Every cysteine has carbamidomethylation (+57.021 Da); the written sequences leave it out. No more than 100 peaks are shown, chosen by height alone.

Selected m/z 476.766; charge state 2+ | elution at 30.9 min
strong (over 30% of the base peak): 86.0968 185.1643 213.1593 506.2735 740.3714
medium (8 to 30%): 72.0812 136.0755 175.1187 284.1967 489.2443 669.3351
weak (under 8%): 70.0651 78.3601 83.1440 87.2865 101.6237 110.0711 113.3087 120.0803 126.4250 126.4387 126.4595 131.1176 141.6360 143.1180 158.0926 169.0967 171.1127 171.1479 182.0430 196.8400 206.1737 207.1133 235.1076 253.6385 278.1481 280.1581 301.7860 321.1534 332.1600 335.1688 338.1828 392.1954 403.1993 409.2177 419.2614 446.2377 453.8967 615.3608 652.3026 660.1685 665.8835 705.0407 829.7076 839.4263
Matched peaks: 70.07 (P immonium), 72.08 (V immonium), 86.10 (L/I immonium), 136.08 (Y immonium), 143.12 (int VA-CO), 158.09 (y1-NH3), 169.10 (int PA), 171.11 (int VA), 175.12 (y1), 185.16 (a2), 207.11 (int AY-CO), 213.16 (b2), 235.11 (int AY), 253.64 (y4^2), 284.20 (b3), 321.15 (y2-NH3), 332.16 (int AYP), 335.17 (y5^2), 338.18 (y2), 392.20 (y3-NH3), 403.20 (int AYPA), 409.22 (y3), 489.24 (y4-NH3), 506.27 (y4), 652.30 (y5-NH3), 669.34 (y5), 740.37 (y6)
Hits:
1) LVAYPAYR - 99%
Elemental formula: C46H69N11O11
Calculated monoisotopic mass: 951.5178 Da
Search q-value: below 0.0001
Source protein: Uncharacterized protein (SMACR_09183, A0A8S8ZJQ0)

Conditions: Sampled organism(s): Sordaria macrospora. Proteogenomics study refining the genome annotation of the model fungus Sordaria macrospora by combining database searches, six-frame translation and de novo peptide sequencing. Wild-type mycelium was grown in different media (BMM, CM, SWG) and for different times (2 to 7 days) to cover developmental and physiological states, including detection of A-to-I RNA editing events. Recorded for this sample: strain: R19027 (wild type); genotype: wild type; genome: PRJNA391581; material: mycelium; time: 7 days; medium: BMM liquid medium; method: trypsin digestion, pH 8. Cleavage enzyme: trypsin.